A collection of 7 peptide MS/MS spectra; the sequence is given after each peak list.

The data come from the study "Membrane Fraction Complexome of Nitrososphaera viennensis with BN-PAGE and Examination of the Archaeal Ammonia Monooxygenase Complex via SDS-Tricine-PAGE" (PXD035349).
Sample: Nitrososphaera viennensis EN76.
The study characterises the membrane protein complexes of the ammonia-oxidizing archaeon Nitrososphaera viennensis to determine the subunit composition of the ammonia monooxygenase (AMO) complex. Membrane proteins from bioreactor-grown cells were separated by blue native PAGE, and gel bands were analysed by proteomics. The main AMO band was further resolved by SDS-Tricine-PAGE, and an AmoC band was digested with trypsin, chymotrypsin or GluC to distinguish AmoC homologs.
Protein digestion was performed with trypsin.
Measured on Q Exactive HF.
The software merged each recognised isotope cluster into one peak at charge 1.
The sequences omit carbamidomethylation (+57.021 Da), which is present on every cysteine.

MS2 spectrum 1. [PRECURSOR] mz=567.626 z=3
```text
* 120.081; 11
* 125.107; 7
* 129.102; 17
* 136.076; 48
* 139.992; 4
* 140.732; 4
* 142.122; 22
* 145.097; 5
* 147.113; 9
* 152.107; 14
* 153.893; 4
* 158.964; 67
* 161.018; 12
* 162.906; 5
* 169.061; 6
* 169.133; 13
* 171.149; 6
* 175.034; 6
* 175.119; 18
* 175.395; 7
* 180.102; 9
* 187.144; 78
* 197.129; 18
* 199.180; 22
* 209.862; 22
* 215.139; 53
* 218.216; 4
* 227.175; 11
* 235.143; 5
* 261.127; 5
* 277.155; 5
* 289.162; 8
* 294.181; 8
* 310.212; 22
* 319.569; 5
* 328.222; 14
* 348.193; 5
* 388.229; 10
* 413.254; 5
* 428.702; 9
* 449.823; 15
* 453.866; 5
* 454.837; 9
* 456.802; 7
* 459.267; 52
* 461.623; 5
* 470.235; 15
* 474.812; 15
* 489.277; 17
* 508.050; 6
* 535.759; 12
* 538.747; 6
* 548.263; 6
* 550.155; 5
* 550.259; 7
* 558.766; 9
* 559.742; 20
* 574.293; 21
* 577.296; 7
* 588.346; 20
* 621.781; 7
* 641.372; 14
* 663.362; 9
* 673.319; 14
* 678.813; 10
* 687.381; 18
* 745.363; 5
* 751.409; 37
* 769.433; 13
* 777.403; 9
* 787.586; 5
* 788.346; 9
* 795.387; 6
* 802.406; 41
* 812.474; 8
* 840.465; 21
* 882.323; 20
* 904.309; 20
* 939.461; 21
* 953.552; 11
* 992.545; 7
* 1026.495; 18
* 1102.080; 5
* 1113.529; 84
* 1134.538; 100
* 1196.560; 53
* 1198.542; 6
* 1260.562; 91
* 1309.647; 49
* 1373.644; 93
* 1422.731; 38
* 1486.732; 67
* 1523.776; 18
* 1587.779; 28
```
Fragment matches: y1 = 175.119 | a2 = 187.144 | b2-18 = 197.129 | int. II-28 = 199.180 | b2 = 215.139 | int. II = 227.175 | int. IM[+15.9949] = 261.127 | y2 = 289.162 | b3-18 = 310.212 | b3 = 328.222 | y3 = 388.229 | y4 = 459.267 | y8(2+) = 470.235 | y10-18(2+) = 548.263 | y5 = 574.293 | b5 = 588.346 | y11-18(2+) = 621.781 | y12-17(2+) = 678.813 | y6 = 687.381 | y7 = 802.406 | y8 = 939.461 | y9 = 1026.495 | y10 = 1113.529 | y11-64 = 1196.560 | y11 = 1260.562 | y12-64 = 1309.647 | y12 = 1373.644 | y13-64 = 1422.731 | y13 = 1486.732 | y14-64 = 1523.776 | y14 = 1587.779
ID: LTIIM[+15.9949]SSHDLDAVNR [99%]
Modified residues: oxidation on M5 | Chemical formula: C71H121N21O25S | Protein's organism: Nitrososphaera viennensis

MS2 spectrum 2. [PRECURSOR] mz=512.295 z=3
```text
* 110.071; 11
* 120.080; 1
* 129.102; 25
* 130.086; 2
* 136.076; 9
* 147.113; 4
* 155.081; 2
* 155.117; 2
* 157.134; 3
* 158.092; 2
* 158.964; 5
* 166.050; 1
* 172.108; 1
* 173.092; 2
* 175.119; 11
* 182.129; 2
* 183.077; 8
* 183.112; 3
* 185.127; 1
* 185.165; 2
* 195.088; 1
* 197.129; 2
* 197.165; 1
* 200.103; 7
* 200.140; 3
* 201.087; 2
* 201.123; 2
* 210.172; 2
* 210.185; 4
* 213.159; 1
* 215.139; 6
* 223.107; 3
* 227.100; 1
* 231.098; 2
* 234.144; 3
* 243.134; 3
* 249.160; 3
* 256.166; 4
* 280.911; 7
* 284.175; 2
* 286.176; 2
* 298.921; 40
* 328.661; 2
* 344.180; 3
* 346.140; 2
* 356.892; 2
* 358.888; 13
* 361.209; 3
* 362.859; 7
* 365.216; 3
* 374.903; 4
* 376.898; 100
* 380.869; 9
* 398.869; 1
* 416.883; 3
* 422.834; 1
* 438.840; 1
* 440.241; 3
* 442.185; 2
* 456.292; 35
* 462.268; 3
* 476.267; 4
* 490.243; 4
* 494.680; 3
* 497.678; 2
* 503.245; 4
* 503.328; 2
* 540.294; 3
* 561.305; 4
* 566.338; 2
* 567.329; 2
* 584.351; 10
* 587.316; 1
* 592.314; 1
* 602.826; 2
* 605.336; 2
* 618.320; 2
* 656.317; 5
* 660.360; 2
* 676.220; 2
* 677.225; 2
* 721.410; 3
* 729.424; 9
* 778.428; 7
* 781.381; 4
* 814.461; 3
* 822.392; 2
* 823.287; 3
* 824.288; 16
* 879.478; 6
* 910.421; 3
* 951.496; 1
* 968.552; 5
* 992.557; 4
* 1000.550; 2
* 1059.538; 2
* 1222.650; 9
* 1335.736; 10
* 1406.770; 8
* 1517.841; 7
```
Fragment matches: immonium H = 110.071 | y1-17 = 158.092 | y1 = 175.119 | b2-18 = 182.129 | b2-17 = 183.112 | b2 = 200.140 | int. ALT = 286.176 | int. LTE = 344.180 | y6(2+) = 361.209 | y8(2+) = 440.241 | y4 = 456.292 | b9(2+) = 476.267 | b10(2+) = 540.294 | y10(2+) = 561.305 | y5-17 = 567.329 | y5 = 584.351 | y11-18(2+) = 602.826 | y6 = 721.410 | y7 = 778.428 | b8 = 814.461 | y8 = 879.478 | y9 = 992.557 | y11 = 1222.650 | y12 = 1335.736 | y13 = 1406.770
ID: KALTELTGHQPAIR [99%]
Modified residues: none | Chemical formula: C67H115N21O20 | Protein's organism: Nitrososphaera viennensis

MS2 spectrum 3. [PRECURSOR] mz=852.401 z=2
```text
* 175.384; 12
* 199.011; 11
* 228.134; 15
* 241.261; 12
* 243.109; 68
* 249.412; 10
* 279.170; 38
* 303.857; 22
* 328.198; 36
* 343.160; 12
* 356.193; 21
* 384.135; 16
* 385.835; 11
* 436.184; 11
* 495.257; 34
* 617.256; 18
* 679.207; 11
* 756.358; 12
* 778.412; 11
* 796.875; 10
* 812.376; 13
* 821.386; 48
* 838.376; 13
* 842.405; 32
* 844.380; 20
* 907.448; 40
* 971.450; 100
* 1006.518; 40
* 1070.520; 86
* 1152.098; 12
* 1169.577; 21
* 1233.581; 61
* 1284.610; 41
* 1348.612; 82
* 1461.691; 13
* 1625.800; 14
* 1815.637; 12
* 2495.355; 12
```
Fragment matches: int. NI = 228.134 | b3 = 243.109 | a4 = 328.198 | int. NID = 343.160 | b4 = 356.193 | y5 = 495.257 | b6-17 = 617.256 | y8-64 = 778.412 | y8 = 842.405 | b8-18 = 844.380 | y9-64 = 907.448 | y9 = 971.450 | y10-64 = 1006.518 | y10 = 1070.520 | y11-64 = 1169.577 | y11 = 1233.581 | y12-64 = 1284.610 | y12 = 1348.612 | y13 = 1461.691
ID: GANIDYVESLM[+15.9949]GSGFK [90%]
Modified residues: oxidation on M11 | Chemical formula: C74H114N18O26S | Protein's organism: Nitrososphaera viennensis

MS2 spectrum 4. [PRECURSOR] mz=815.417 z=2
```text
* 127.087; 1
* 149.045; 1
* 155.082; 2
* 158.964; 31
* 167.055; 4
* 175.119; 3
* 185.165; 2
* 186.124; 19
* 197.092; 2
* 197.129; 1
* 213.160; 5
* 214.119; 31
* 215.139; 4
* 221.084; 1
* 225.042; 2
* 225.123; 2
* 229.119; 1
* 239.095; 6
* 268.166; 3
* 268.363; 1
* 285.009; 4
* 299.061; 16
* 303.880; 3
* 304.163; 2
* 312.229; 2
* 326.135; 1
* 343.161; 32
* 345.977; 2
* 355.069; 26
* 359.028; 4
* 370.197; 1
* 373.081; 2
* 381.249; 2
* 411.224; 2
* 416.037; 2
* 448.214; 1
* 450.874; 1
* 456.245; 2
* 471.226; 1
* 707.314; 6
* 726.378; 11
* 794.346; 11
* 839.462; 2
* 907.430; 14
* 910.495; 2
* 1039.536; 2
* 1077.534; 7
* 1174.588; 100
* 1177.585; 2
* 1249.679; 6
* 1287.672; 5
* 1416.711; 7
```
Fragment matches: int. PG-28 = 127.087 | int. PG = 155.082 | y1 = 175.119 | a2 = 186.124 | b2-17 = 197.092 | b2 = 214.119 | int. VE = 229.119 | int. LPG = 268.166 | y2 = 304.163 | b3-17 = 326.135 | b3 = 343.161 | int. LPGI = 381.249 | y4 = 448.214 | b4 = 456.245 | y7 = 707.314 | y8 = 794.346 | y9 = 907.430 | y11 = 1077.534 | y12 = 1174.588 | y13 = 1287.672 | y14 = 1416.711
ID: NVELPGILSGMAGSER [99%]
Modified residues: none | Chemical formula: C68H116N20O24S | Protein's organism: Nitrososphaera viennensis

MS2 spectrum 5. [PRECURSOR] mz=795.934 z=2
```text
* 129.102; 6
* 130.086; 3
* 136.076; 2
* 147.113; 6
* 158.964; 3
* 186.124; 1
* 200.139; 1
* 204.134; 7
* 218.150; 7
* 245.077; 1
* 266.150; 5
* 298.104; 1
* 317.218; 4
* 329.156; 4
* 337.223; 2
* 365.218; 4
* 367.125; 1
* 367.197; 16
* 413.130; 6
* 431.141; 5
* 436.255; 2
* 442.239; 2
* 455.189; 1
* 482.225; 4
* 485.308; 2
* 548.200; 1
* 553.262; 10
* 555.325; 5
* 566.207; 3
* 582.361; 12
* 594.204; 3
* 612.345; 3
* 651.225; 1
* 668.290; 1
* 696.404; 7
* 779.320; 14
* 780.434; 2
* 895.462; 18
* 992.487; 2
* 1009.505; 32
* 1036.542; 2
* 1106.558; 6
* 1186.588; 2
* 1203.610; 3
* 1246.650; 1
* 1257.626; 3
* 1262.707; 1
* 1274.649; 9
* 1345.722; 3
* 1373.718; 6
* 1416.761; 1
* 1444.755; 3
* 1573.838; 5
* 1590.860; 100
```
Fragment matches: y1-18 = 129.102 | y1-17 = 130.086 | y1 = 147.113 | y2-18 = 200.139 | y2 = 218.150 | int. PPA = 266.150 | y3 = 317.218 | b3 = 329.156 | int. PPAV = 365.218 | int. PPAVA = 436.255 | b4 = 442.239 | y5 = 485.308 | b5 = 555.325 | y6 = 582.361 | b6 = 612.345 | y7 = 696.404 | b8 = 780.434 | b9 = 895.462 | b10-17 = 992.487 | b10 = 1009.505 | y11 = 1036.542 | b11 = 1106.558 | b12-17 = 1186.588 | b12 = 1203.610 | a13 = 1246.650 | b13-17 = 1257.626 | y13 = 1262.707 | b13 = 1274.649 | a14 = 1345.722 | b14 = 1373.718 | a15 = 1416.761 | b15 = 1444.755 | p = 1590.860
ID: RGDIIGPADNPPAVAK [99%]
Modified residues: none | Chemical formula: C69H115N21O22 | Protein's organism: Nitrososphaera viennensis

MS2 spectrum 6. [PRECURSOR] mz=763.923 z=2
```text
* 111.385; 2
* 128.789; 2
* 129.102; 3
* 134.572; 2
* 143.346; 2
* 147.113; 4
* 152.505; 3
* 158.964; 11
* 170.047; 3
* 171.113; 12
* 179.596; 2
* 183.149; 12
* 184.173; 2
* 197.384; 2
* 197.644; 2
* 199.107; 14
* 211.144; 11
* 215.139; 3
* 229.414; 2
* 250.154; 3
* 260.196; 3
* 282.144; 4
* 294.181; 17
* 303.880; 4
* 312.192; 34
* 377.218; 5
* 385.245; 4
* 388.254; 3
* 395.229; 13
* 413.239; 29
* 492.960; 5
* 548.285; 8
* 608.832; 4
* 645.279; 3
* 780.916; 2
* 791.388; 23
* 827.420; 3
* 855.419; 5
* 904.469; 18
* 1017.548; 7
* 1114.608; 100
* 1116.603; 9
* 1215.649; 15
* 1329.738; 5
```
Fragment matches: y1-18 = 129.102 | y1 = 147.113 | a2 = 171.113 | int. PL-28 = 183.149 | b2 = 199.107 | int. PL = 211.144 | int. LT = 215.139 | y2 = 260.196 | b3-18 = 294.181 | b3 = 312.192 | a4 = 385.245 | y4 = 388.254 | b4-18 = 395.229 | b4 = 413.239 | y5 = 548.285 | y7 = 791.388 | y8 = 904.469 | y9 = 1017.548 | y10 = 1114.608 | y11 = 1215.649
ID: TPLTPIIGWCGALK [99%]
Modified residues: only the fixed ones | Chemical formula: C71H115N17O18S | Protein's organism: Nitrososphaera viennensis

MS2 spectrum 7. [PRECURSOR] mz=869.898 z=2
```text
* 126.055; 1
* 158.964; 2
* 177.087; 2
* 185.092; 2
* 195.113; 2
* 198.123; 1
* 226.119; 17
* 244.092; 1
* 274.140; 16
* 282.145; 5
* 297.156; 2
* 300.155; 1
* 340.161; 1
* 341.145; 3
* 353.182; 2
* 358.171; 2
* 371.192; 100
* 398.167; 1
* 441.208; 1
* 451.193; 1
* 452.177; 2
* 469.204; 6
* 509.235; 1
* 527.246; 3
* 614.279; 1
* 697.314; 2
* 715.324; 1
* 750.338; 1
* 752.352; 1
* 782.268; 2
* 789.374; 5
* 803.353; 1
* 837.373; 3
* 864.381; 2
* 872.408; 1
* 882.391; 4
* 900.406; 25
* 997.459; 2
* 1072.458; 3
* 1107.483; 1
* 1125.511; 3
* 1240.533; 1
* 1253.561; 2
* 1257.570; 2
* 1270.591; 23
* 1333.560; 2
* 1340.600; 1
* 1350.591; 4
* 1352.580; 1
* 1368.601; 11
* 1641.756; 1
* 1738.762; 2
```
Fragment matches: y2 = 177.087 | int. PS = 185.092 | int. PP = 195.113 | int. PQ-28 = 198.123 | int. PQ = 226.119 | b3 = 244.092 | y3 = 274.140 | int. PPS = 282.145 | int. APQ = 297.156 | b4 = 341.145 | y4-18 = 353.182 | y4 = 371.192 | a5 = 441.208 | b5-18 = 451.193 | b5-17 = 452.177 | b5 = 469.204 | int. PPSSGT = 527.246 | b8 = 750.338 | b9 = 837.373 | b14 = 1240.533 | y14-17 = 1253.561 | y14 = 1270.591 | a15 = 1340.600 | b15-18 = 1350.591 | b15 = 1368.601
ID: GDAPQPPSSGTSTGQPPSA [99%]
Modified residues: none | Chemical formula: C71H111N21O30 | Protein's organism: Nitrososphaera viennensis